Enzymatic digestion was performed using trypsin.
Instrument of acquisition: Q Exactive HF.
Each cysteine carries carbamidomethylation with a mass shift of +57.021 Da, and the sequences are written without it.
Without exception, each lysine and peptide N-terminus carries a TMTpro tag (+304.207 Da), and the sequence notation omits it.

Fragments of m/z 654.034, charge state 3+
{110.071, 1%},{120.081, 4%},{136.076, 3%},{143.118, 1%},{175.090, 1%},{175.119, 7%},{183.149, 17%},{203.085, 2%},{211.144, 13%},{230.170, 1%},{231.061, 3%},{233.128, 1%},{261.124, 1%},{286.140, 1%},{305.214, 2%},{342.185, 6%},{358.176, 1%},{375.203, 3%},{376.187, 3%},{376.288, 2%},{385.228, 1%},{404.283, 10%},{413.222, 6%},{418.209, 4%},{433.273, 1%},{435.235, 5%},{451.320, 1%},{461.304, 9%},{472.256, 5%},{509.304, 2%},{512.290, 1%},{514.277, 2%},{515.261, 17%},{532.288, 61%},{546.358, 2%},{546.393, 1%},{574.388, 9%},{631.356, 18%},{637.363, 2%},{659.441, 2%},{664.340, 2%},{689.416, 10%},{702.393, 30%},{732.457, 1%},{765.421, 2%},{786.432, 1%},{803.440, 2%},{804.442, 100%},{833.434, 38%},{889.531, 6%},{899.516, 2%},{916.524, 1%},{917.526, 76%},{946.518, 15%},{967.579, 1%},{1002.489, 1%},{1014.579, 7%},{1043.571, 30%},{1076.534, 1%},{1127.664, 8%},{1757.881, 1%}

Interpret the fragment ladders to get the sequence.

A neutral mass of 1959.080 Da follows from the precursor at m/z 654.034 with charge 3+.

y-ion ladder, read starting at the C-terminus, from H2O plus a proton (19.018):
y1 175.119: +156.101 = R
y3 435.235: +260.116 = maybe L/I + M(+15.99), or P + Y; order not shown
y4 532.288: +97.053 = P
y5 631.356: +99.068 = V
y6 702.393: +71.037 = A
y7 833.434: +131.041 = M
y8 946.518: +113.084 = L/I
y9 1043.571: +97.053 = P
Difference between MH+ and the last y ion: 916.52 = unidentified residues

Beginning at a proton (1.007), read the b ions from the N-terminus:
b1 404.283: +403.276 = V with the terminal +304.21
b2 461.304: +57.021 = G
b3 574.388: +113.084 = L/I
b4 689.416: +115.028 = D
b5 804.442: +115.026 = D
b6 917.526: +113.084 = L/I
b7 1014.579: +97.053 = P
b8 1127.664: +113.085 = L/I

So far the sequence reads VGLDDLPLMAVP[gap 260.116]R, with masses in place of the unread parts. Any L could be I.

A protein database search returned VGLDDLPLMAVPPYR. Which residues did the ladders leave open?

The gap of 260.116 is PY, calculated 260.116.
The whole peptide comes to 1959.082 Da, against 1959.080 measured.

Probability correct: 0.99
Peak identities: {"y1": 175.119, "y3": 435.235, "y4": 532.288, "y5": 631.356, "y6": 702.393, "y7": 833.434, "y8": 946.518, "y9": 1043.571, "b1": 404.283, "b2": 461.304, "b3": 574.388, "b4": 689.416, "b5": 804.442, "b6": 917.526, "b7": 1014.579, "b8": 1127.664, "y3-NH3": 418.209, "y4-H2O": 514.277, "y4-NH3": 515.261, "b5-H2O": 786.432, "b6-H2O": 899.516, "a1": 376.288, "a3": 546.393, "a6": 889.531, "int(MA-CO)": 175.090, "int(LP-CO)": 183.149, "int(MA)": 203.085, "int(LP)": 211.144, "int(DD)": 231.061, "int(PY-CO)": 233.128, "int(PY)": 261.124, "int(GLD)": 286.140, "int(PLM)": 342.185, "int(PPY)": 358.176, "int(PLMA)": 413.222, "int(PLMAV)": 512.290, "imm Y": 136.076, "tag ion": 305.214}